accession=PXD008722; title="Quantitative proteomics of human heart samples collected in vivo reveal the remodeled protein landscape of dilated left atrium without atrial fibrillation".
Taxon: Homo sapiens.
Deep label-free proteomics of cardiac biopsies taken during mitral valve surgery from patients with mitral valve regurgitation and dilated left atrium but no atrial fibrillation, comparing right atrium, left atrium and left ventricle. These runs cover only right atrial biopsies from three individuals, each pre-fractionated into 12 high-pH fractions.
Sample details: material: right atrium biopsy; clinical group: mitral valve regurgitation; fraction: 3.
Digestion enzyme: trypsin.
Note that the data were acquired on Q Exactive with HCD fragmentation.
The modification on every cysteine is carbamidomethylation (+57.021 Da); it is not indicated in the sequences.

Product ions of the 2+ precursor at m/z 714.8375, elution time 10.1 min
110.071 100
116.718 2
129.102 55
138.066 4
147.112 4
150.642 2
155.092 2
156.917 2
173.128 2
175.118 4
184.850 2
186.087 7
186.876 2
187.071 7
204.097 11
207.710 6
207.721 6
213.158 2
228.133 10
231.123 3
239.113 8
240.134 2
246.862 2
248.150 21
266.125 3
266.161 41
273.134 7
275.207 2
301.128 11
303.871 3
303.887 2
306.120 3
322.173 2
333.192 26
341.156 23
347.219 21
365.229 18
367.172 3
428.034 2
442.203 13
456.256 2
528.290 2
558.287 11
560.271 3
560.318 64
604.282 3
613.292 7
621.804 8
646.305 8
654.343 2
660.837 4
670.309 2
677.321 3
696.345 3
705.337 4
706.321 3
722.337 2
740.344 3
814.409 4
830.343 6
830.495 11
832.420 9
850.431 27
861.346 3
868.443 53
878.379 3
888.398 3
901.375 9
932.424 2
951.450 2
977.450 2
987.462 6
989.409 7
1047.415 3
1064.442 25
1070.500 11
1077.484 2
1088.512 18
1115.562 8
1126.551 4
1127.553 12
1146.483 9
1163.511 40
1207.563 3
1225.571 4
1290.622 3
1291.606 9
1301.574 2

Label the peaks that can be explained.
Imm-H = 110.07 | b2+ = 266.16 | y10+ = 1163.51 | y9+ = 1064.44 | y3+ = 341.16 | b2-H2O+ = 248.15 | b3-H2O+ = 347.22 | b3+ = 365.23 | b9+ = 1088.51 | y4+ = 442.20 | b9-H2O+ = 1070.50 | y2+ = 204.10 | y8+ = 901.38 | y11+ = 1291.61 | y10-NH3+ = 1146.48 | int(TH) = 239.11 | y11++ = 646.31 | b10++ = 613.29 | y2-NH3+ = 187.07 | y2-H2O+ = 186.09 | b8+ = 987.46 | y7+ = 830.34 | b10+ = 1225.57 | int(THQ) = 367.17 | parent-NH3++ = 706.32 | y9-NH3+ = 1047.42 | b7+ = 888.40 | b11++ = 677.32 | int(HQ) = 266.13 | b10-H2O++ = 604.28 | b10-H2O+ = 1207.56 | b4+ = 528.29 | y6+ = 670.31

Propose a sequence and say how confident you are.
HKVYACEVTHQG (almost certain, 99%)

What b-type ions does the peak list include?
b2, b3, b4, b7, b8, b9, b10 and b11.

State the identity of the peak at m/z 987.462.
The peak at m/z 987.462 is b8+: the first 8 residues (HKVYACEV), charge 1+.